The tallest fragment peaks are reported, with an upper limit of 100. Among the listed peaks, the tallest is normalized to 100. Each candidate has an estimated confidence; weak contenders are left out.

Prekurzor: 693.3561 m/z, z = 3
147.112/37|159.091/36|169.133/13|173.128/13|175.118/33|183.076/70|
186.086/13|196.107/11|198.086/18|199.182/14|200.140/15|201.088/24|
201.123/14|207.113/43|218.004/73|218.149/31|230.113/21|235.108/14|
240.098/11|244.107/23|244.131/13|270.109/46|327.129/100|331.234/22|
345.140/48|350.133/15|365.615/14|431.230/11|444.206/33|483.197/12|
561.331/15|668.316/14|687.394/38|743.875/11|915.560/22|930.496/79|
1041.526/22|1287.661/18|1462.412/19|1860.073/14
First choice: [Acetyl]-SASGVLSFTQQGWEQVLAK
Match probability: 99%
PTMs: acetylation on the N-terminus
Molecular formula: C93H144N24O30
Explained intensity: 68%
Protein match: Sec1 family domain-containing protein 2 (SCFD2, Q8WU76)
Position in protein: 2-20
Protein's organism: Homo sapiens
Precursor neutral mass: 2077.046 Da
Annotation: 147.11 y(1), 159.09 imm W, 183.08 b(2)-H2O, 186.09 internal QG, 200.14 y(2)-H2O, 201.09 b(2), 201.12 y(2)-NH3, 207.11 internal SF-CO, 218.15 y(2), 230.11 internal TQ, 235.11 internal SF, 244.11 internal GW, 270.11 b(3)-H2O, 327.13 b(4)-H2O, 331.23 y(3), 345.14 b(4), 444.21 b(5), 687.39 y(6), 930.50 y(8), 1041.53 y(9)-NH3, 1287.66 y(11)

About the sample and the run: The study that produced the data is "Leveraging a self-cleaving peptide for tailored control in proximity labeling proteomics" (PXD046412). Taxon: Homo sapiens. Proteolysis was carried out with trypsin. The experiment used Q Exactive HF as its mass spectrometer. Peaks come from MaxQuant's processed lists, in which most multiply charged fragments are given as 1+.